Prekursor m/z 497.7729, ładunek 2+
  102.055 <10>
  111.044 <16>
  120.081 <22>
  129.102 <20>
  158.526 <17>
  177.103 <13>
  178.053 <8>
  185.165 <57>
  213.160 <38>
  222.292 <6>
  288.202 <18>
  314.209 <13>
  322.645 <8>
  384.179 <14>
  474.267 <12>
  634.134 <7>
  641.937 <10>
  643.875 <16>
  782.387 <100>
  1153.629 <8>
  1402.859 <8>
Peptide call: VLTMFDLR
Confidence in the match: likely, 80%
Observed mass: 993.531 Da
Annotation: 120.081 immonium F, 185.165 a2, 213.160 b2, 288.202 y2, 314.209 b3, 782.387 y6

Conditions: Taxon: Escherichia coli. Sample conditions: strain: chi1488 (minicell-producing); material: minicells (cell poles); extract: anti-GFP pull-down of MS2-GFP-bound RNA, on-bead tryptic digest. enzyme=trypsin. For these measurements the instrument was Q Exactive Plus. Multiply charged fragments may be listed at their singly charged m/z, since the data were charge-deconvoluted.